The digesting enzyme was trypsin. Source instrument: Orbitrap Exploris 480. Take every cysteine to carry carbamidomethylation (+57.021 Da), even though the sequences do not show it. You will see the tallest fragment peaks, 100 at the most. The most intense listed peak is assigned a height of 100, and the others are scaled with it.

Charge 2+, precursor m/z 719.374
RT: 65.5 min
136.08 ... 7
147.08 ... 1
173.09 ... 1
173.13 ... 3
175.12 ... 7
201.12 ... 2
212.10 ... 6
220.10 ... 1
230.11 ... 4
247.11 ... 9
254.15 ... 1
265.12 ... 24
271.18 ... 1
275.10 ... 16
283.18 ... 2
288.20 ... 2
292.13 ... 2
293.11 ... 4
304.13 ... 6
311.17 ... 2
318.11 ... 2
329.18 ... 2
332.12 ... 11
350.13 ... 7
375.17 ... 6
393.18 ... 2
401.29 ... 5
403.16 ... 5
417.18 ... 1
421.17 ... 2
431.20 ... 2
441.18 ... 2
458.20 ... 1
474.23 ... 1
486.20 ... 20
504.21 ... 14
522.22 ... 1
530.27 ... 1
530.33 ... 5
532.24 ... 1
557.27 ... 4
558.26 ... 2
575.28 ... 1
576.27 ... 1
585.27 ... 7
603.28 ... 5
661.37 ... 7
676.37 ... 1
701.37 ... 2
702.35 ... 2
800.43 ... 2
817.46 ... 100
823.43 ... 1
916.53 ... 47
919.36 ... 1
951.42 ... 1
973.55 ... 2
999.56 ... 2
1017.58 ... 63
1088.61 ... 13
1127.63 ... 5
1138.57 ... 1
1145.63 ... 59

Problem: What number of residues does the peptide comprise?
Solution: Peptide length = 13 residues.

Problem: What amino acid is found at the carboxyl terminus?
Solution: Arginine (R)

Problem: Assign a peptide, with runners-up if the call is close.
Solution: EYGATVVGMEILR - 0.99

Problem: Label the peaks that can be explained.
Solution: 136.08 Y immonium; 173.09 int AT; 173.13 int TV-CO; 175.12 y1; 201.12 int TV; 212.10 int GAT-H2O; 230.11 int GAT; 265.12 a2; 271.18 y2-NH3; 275.10 b2-H2O; 288.20 y2; 292.13 int YGA; 293.11 b2; 318.11 int GME; 329.18 int GATV; 332.12 b3-H2O; 350.13 b3; 393.18 a4; 401.29 y3; 403.16 b4-H2O; 417.18 int VGME; 421.17 b4; 431.20 int GMEI; 504.21 b5-H2O; 522.22 b5; 530.33 y4; 603.28 b6-H2O; 661.37 y5; 701.37 y6-NH3; 800.43 y7-NH3; 817.46 y7; 916.53 y8; 999.56 y9-H2O; 1017.58 y9; 1088.61 y10; 1127.63 y11-H2O; 1145.63 y11